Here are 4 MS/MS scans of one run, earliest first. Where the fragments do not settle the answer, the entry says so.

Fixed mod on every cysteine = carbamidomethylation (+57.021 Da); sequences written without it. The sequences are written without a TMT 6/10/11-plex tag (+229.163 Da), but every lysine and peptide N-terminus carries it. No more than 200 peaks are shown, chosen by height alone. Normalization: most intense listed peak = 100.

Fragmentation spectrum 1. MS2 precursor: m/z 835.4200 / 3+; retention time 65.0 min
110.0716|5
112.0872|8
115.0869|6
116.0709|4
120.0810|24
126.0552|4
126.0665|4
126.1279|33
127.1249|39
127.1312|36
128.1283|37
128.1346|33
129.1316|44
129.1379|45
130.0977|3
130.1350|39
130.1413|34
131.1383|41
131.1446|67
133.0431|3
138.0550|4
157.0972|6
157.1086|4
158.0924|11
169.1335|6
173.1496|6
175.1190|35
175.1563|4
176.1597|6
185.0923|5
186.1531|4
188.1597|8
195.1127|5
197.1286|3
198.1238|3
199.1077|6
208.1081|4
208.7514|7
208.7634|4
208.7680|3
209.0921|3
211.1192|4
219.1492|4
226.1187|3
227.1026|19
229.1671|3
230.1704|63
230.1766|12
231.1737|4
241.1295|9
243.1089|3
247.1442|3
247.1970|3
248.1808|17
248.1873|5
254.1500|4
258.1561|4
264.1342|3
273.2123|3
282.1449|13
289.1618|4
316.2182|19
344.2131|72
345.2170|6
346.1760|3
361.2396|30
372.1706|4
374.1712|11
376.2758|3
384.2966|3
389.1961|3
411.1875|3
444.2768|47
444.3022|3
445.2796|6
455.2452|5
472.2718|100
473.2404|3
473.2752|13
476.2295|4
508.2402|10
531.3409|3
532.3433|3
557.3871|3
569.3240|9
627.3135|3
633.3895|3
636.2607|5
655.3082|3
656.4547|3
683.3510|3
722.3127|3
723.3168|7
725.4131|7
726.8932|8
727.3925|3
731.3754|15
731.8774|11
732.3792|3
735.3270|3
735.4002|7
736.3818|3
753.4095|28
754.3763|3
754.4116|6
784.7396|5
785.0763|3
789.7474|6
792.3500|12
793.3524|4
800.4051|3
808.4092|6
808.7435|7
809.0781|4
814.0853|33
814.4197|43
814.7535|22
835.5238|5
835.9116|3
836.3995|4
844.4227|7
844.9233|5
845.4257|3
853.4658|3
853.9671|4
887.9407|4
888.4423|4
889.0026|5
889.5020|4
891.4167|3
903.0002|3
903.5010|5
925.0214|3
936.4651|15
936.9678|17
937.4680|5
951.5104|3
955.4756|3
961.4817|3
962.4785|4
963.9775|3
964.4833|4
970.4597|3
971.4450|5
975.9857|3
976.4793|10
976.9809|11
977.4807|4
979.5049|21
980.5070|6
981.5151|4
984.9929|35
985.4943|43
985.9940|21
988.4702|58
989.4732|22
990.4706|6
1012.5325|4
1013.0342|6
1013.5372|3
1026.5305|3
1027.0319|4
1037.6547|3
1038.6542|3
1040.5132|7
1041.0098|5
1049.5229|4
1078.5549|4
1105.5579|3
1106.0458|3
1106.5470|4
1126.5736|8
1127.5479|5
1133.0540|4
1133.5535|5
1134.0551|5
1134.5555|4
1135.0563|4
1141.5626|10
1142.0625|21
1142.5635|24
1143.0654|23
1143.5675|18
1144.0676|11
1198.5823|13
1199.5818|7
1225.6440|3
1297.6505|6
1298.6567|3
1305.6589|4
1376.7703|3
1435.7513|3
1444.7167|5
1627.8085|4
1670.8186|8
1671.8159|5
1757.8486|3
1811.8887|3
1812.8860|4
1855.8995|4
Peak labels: y1 at 175.1190 | y3²⁺ at 227.1026 | b1 at 344.2131 | b2 at 472.2718 | b3 at 569.3240 | b5 at 753.4095 | b7 at 979.5049 | b8 at 1126.5736 | b9 at 1225.6440 | b11²⁺ at 726.8932 | b14²⁺ at 853.4658 | b15²⁺ at 903.0002 | b17²⁺ at 1026.5305 | y1-H2O at 157.1086 | y1-NH3 at 158.0924 | y3-CH4SO at 389.1961 | y4-CH4SO at 476.2295 | y5-CH4SO at 636.2607 | y6-CH4SO at 735.3270 | y7-CH4SO at 792.3500 | y8-CH4SO at 891.4167 | y9-CH4SO at 988.4702 | y13-H2O²⁺ at 754.3763 | b2-NH3 at 455.2452 | b5-H2O at 735.4002 | b5-NH3 at 736.3818 | b7-NH3 at 962.4785 | b11-NH3 at 1435.7513 | a1 at 316.2182 | a2 at 444.2768 | a5 at 725.4131 | a7 at 951.5104 | parent-CH4SO³⁺ at 814.0853 | int PVG at 254.1500 | int PPS-H2O at 264.1342 | int PPS at 282.1449 | int PEF at 374.1712 | int PSPE at 411.1875 | int PEFV at 473.2404 | int PPSPE at 508.2402 | int PPSPEF at 655.3082 | imm R-NH3 at 112.0872 | imm F at 120.0810 | imm C(cam) at 133.0431 | intact tag at 230.1704 | reporter ion at 126.1279 | reporter ion at 127.1249 | reporter ion at 127.1312 | reporter ion at 128.1283 | reporter ion at 128.1346 | reporter ion at 129.1316 | reporter ion at 129.1379 | reporter ion at 130.1350 | reporter ion at 130.1413 | reporter ion at 131.1383 | reporter ion at 131.1446 | intact tag 13C at 231.1737 | b1 13C at 345.2170 | a2 13C at 445.2796 | b2 13C at 473.2752 | b11²⁺ 13C at 727.3925 | b5 13C at 754.4116 | y7-CH4SO 13C at 793.3524 | parent-CH4SO³⁺ 13C at 814.4197 | parent-CH4SO³⁺ 13C2 at 814.7535 | b14²⁺ 13C at 853.9671 | b15²⁺ 13C at 903.5010 | b7 13C at 980.5070 | b7 13C2 at 981.5151 | y9-CH4SO 13C at 989.4732 | y9-CH4SO 13C2 at 990.4706 | b17²⁺ 13C at 1027.0319
Putative peptide: NQPPSPEFVARPVGVCSM[+15.9949]MR - about even; or NQPPSPEFVARPVGVCSMM[+15.9949]R - about even

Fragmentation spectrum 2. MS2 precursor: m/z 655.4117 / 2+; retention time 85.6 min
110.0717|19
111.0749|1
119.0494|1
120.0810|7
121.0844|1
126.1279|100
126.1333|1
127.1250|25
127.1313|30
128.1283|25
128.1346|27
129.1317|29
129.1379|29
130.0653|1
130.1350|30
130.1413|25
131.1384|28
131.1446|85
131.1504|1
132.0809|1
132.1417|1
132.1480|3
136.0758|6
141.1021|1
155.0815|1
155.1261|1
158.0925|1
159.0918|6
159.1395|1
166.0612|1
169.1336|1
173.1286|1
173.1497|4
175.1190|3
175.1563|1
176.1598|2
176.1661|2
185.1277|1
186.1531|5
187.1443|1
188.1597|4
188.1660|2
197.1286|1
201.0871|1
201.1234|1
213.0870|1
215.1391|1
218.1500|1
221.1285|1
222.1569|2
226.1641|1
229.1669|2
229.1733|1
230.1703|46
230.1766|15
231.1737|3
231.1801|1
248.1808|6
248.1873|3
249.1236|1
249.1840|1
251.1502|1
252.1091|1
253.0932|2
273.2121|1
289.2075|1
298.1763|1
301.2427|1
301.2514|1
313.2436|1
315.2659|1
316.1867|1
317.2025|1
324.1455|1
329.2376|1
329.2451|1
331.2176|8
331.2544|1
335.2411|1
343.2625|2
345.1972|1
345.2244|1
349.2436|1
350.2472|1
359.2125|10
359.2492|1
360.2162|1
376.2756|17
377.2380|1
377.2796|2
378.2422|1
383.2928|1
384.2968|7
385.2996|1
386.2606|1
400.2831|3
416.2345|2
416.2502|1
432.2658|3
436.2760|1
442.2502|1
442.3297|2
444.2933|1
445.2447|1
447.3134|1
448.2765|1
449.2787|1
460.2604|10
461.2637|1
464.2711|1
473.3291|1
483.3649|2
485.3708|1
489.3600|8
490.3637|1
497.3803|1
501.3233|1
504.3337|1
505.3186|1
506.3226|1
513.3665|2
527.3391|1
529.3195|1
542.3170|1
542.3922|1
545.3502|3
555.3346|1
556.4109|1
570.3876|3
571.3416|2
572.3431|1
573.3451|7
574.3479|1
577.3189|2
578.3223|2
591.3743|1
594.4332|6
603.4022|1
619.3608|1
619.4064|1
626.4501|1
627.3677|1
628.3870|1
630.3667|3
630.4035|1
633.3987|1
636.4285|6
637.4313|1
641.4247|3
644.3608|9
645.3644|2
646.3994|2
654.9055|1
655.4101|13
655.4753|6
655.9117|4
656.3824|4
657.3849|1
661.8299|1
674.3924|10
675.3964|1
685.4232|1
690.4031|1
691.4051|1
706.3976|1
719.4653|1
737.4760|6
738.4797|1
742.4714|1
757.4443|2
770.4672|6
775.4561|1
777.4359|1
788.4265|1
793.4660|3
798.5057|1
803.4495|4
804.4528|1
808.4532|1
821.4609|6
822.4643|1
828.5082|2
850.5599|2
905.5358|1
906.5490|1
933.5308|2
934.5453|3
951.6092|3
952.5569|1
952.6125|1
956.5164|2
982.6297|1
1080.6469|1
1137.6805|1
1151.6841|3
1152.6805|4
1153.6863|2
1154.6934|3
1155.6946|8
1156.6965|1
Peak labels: y1 at 376.2756 | y2 at 489.3600 | y3 at 636.4285 | y4 at 737.4760 | y5 at 850.5599 | y6 at 951.6092 | b1 at 359.2125 | b2 at 460.2604 | b3 at 573.3451 | b4 at 674.3924 | b5 at 821.4609 | b6 at 934.5453 | y1-NH3 at 359.2492 | y3-NH3 at 619.4064 | y4-H2O at 719.4653 | b2-H2O at 442.2502 | b3-H2O at 555.3346 | b5-H2O at 803.4495 | a1 at 331.2176 | a2 at 432.2658 | a3 at 545.3502 | a5 at 793.4660 | a6 at 906.5490 | parent-H2O²⁺ at 646.3994 | parent²⁺ at 655.4101 | int TLT-H2O at 298.1763 | int TLT at 316.1867 | imm F at 120.0810 | intact tag at 230.1703 | reporter ion at 126.1279 | reporter ion at 126.1333 | reporter ion at 127.1250 | reporter ion at 127.1313 | reporter ion at 128.1283 | reporter ion at 128.1346 | reporter ion at 129.1317 | reporter ion at 129.1379 | reporter ion at 130.1350 | reporter ion at 130.1413 | reporter ion at 131.1384 | reporter ion at 131.1446 | reporter ion at 131.1504 | imm F 13C at 121.0844 | intact tag 13C at 231.1737 | b1 13C at 360.2162 | y1 13C at 377.2796 | b2 13C at 461.2637 | y2 13C at 490.3637 | b3 13C at 574.3479 | y3 13C at 637.4313 | parent²⁺ 13C at 655.9117 | b4 13C at 675.3964 | y4 13C at 738.4797 | b5-H2O 13C at 804.4528 | b5 13C at 822.4643 | y6 13C at 952.6125
Putative peptide: ETLTFLK - almost certain

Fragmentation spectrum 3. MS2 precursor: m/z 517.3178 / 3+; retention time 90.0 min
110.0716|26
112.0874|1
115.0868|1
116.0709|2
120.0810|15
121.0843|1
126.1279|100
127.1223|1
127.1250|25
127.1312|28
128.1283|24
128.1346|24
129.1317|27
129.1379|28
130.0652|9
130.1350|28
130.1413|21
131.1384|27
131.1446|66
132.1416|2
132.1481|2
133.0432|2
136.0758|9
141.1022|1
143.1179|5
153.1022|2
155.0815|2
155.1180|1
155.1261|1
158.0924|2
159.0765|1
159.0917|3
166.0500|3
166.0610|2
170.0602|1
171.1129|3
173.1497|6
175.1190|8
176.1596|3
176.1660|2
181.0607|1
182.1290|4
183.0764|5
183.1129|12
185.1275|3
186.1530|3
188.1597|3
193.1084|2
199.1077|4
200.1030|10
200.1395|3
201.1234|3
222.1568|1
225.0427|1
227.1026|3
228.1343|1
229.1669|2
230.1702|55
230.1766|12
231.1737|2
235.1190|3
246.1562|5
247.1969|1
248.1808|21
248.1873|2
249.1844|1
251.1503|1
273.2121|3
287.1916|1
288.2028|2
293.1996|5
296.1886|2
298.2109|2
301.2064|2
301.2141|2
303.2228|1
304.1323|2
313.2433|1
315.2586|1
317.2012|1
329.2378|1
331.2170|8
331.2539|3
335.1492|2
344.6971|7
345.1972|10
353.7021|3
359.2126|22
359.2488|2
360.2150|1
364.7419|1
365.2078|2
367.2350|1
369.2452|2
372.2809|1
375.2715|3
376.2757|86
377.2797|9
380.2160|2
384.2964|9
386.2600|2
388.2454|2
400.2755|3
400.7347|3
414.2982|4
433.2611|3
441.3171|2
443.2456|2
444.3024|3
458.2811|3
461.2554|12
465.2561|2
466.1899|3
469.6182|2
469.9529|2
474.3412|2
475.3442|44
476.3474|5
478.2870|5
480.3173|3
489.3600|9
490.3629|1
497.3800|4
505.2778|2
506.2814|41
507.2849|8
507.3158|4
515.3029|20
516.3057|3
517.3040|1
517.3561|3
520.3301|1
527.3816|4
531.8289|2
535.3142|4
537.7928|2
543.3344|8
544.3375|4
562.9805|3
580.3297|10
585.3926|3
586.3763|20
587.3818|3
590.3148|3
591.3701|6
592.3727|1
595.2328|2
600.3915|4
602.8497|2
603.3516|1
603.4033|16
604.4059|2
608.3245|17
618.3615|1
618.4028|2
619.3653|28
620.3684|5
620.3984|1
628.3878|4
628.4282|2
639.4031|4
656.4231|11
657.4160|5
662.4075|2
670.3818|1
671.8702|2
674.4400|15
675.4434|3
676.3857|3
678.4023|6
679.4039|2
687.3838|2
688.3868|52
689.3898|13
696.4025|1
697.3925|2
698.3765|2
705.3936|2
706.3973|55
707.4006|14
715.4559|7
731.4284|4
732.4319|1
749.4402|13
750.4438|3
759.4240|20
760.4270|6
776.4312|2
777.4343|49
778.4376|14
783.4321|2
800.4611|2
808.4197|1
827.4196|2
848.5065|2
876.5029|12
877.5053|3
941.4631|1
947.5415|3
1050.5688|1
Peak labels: y1 at 376.2757 | y2 at 475.3442 | y3 at 603.4033 | y4 at 674.4400 | b1 at 359.2126 | b2 at 506.2814 | b3 at 619.3653 | b4 at 706.3973 | b5 at 777.4343 | b6 at 876.5029 | b7 at 947.5415 | y1-NH3 at 359.2488 | y3-H2O at 585.3926 | y3-NH3 at 586.3763 | y4-NH3 at 657.4160 | b4-H2O at 688.3868 | b5-H2O at 759.4240 | a1 at 331.2170 | a2 at 478.2870 | a3 at 591.3701 | a4 at 678.4023 | a5 at 749.4402 | a6 at 848.5065 | int AV-CO at 143.1179 | int SA at 159.0765 | int AV at 171.1129 | int IS-H2O at 183.1129 | int AQ at 200.1030 | int QV-CO at 200.1395 | int IS at 201.1234 | int QV at 228.1343 | imm F at 120.0810 | intact tag at 230.1702 | reporter ion at 126.1279 | reporter ion at 127.1223 | reporter ion at 127.1250 | reporter ion at 127.1312 | reporter ion at 128.1283 | reporter ion at 128.1346 | reporter ion at 129.1317 | reporter ion at 129.1379 | reporter ion at 130.1350 | reporter ion at 130.1413 | reporter ion at 131.1384 | reporter ion at 131.1446 | imm F 13C at 121.0843 | reporter ion 13C at 132.1416 | reporter ion 13C at 132.1481 | intact tag 13C at 231.1737 | b1 13C at 360.2150 | y1 13C at 377.2797 | y2 13C at 476.3474 | b2 13C at 507.2849 | y3-NH3 13C at 587.3818 | a3 13C at 592.3727 | y3 13C at 604.4059 | b3 13C at 620.3684 | y4 13C at 675.4434 | a4 13C at 679.4039 | b4-H2O 13C at 689.3898 | b4 13C at 707.4006 | a5 13C at 750.4438 | b5-H2O 13C at 760.4270 | b5 13C at 778.4376 | b6 13C at 877.5053
Putative peptide: EFISAVAQVK - almost certain

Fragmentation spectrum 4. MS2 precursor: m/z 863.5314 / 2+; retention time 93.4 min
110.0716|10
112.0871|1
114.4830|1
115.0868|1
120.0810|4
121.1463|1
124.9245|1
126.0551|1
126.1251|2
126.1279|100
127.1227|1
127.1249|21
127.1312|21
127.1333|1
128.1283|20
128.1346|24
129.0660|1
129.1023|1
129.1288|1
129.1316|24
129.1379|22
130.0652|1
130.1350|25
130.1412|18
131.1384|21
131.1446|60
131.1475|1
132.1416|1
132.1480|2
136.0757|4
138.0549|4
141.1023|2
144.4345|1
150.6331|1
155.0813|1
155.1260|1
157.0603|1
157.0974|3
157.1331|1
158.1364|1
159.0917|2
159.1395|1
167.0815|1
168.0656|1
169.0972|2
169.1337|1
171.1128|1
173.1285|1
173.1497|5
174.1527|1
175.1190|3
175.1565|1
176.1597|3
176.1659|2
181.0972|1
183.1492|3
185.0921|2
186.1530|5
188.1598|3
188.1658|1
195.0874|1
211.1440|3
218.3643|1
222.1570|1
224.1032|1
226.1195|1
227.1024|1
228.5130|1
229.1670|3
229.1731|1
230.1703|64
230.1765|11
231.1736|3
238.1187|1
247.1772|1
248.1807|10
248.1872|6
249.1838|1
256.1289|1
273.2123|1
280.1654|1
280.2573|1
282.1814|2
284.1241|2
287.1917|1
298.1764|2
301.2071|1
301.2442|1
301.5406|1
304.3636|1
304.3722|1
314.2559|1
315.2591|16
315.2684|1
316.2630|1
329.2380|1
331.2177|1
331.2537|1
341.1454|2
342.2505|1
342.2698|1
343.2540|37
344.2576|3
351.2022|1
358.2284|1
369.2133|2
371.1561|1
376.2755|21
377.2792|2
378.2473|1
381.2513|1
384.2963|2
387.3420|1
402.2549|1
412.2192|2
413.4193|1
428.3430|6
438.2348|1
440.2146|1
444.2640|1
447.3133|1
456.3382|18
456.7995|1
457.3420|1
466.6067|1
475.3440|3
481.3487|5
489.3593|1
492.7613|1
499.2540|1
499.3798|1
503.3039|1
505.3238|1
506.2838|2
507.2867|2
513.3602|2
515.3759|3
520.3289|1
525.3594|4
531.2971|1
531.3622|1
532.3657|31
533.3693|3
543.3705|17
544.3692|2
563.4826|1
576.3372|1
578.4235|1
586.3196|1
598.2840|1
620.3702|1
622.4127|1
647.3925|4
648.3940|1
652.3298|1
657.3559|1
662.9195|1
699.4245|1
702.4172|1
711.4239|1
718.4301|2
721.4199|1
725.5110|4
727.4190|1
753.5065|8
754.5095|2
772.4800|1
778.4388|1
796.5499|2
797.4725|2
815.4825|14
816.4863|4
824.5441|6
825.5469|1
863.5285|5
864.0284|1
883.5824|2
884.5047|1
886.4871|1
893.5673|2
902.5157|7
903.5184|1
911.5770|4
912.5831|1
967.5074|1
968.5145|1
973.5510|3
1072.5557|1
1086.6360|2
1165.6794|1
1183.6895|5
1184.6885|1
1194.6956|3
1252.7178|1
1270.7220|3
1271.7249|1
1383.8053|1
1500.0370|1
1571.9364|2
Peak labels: y1 at 376.2755 | y2 at 475.3440 | y3 at 532.3657 | y4 at 647.3925 | y5 at 718.4301 | y6 at 815.4825 | y7 at 902.5157 | y8 at 973.5510 | y9 at 1086.6360 | y10 at 1183.6895 | y11 at 1270.7220 | y12 at 1383.8053 | b1 at 343.2540 | b2 at 456.3382 | b3 at 543.3705 | b5 at 753.5065 | b6 at 824.5441 | b7 at 911.5770 | b10 at 1194.6956 | y6-H2O at 797.4725 | y7-H2O at 884.5047 | y10-H2O at 1165.6794 | y11-H2O at 1252.7178 | b3-H2O at 525.3594 | b4-H2O at 622.4127 | b7-H2O at 893.5673 | a1 at 315.2591 | a2 at 428.3430 | a3 at 515.3759 | a5 at 725.5110 | a6 at 796.5499 | a7 at 883.5824 | parent²⁺ at 863.5285 | int GV-CO at 129.1023 | int PA-CO at 141.1023 | int GV at 157.0974 | int SP-H2O at 167.0815 | int PA at 169.0972 | int PL-CO at 183.1492 | int SP at 185.0921 | int PL at 211.1440 | int ASP-H2O at 238.1187 | int ASP at 256.1289 | int ISP-H2O at 280.1654 | int PLA at 282.1814 | int PAD at 284.1241 | int ISP at 298.1764 | int PADG at 341.1454 | int SPLA at 369.2133 | int SPAD at 371.1561 | int PADGV at 440.2146 | intact tag at 230.1703 | reporter ion at 126.1251 | reporter ion at 126.1279 | reporter ion at 127.1227 | reporter ion at 127.1249 | reporter ion at 127.1312 | reporter ion at 127.1333 | reporter ion at 128.1283 | reporter ion at 128.1346 | reporter ion at 129.1288 | reporter ion at 129.1316 | reporter ion at 129.1379 | reporter ion at 130.1350 | reporter ion at 130.1412 | reporter ion at 131.1384 | reporter ion at 131.1446 | reporter ion at 131.1475 | reporter ion 13C at 132.1416 | reporter ion 13C at 132.1480 | intact tag 13C at 231.1736 | a1 13C at 316.2630 | b1 13C at 344.2576 | y1 13C at 377.2792 | b2 13C at 457.3420 | y3 13C at 533.3693 | b3 13C at 544.3692 | y4 13C at 648.3940 | b5 13C at 754.5095 | y6 13C at 816.4863 | b6 13C at 825.5469 | parent²⁺ 13C at 864.0284 | y7 13C at 903.5184 | b7 13C at 912.5831 | y10 13C at 1184.6885 | y11 13C at 1271.7249
Putative peptide: LISPLASPADGVK - almost certain

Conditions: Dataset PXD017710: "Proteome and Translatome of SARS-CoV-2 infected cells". Sample: Homo sapiens. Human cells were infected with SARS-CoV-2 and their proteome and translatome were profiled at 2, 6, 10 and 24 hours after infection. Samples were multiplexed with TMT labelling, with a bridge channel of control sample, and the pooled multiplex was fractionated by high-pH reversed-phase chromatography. The sample: run type: fraction series; material: cells; fraction: 6. The digestion used trypsin. Note that the data were acquired on Q Exactive HF with HCD fragmentation.